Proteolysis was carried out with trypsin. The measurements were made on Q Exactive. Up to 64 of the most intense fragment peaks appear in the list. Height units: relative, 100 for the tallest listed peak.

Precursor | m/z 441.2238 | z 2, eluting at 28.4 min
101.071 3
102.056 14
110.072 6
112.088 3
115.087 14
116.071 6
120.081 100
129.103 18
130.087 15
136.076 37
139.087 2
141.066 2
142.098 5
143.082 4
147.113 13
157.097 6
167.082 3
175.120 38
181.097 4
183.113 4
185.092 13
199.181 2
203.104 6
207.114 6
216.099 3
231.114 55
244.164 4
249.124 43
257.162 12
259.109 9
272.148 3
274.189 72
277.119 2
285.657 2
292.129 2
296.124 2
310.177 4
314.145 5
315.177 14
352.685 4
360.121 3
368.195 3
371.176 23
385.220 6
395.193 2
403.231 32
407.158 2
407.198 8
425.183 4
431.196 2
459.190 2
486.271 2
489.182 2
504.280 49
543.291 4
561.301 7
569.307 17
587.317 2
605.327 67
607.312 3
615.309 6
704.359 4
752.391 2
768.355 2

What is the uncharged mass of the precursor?
Mass (neutral) 880.433 Da, computed as (m/z − 1.00728) × 2.

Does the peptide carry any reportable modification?
No reportable modification.

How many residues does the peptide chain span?
Number of residues: 7.

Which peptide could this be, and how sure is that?
EFTTEVR - secure, 99%

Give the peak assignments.
175.12 -> y_1, 274.19 -> y_2, 403.23 -> y_3, 504.28 -> y_4, 605.33 -> y_5, 752.39 -> y_6, 277.12 -> b_2, 257.16 -> y_2-17, 385.22 -> y_3-18, 486.27 -> y_4-18, 587.32 -> y_5-18, 259.11 -> b_2-18, 102.06 -> a_1, 249.12 -> a_2, 185.09 -> int(TT-18), 203.10 -> int(TT), 112.09 -> immonium R-17, 120.08 -> immonium F

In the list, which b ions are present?
b2.

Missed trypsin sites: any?
It has none.